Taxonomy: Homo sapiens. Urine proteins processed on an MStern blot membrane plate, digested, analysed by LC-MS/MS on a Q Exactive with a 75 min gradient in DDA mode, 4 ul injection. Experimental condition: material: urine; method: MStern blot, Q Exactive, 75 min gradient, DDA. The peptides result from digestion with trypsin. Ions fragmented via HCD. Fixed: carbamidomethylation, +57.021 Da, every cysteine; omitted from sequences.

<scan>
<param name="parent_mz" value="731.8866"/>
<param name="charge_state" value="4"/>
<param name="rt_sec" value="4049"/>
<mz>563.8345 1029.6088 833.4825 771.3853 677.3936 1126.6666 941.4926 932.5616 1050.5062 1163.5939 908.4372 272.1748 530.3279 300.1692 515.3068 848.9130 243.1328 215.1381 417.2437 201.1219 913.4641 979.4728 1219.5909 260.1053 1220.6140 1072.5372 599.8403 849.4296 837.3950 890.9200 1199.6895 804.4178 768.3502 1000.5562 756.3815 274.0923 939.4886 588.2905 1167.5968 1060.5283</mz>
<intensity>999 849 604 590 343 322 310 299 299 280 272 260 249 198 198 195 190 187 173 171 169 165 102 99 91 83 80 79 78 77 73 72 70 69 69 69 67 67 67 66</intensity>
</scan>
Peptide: DKEGKVFYSITGQGADTPPVGVFIIER picked at isotope +1
Posterior probability: 90%
Other contenders: none in contention
Modifications: none | Calculated monoisotopic mass: 2922.5127 Da | Measured neutral mass: 2923.517 Da (M+1 peak)
Assignments: 417.2437 is y3; 530.3279 is y4; 677.3936 is y5; 833.4825 is y7; 932.5616 is y8; 1029.6088 is y9; 515.3068 is y9(2+); 1126.6666 is y10; 563.8345 is y10(2+); 804.4178 is b7; 1167.5968 is b10; 848.9130 is b16(2+); 890.9200 is b17-NH3(2+); 201.1219 is internal-SI; 215.1381 is internal-IT; 243.1328 is internal-IE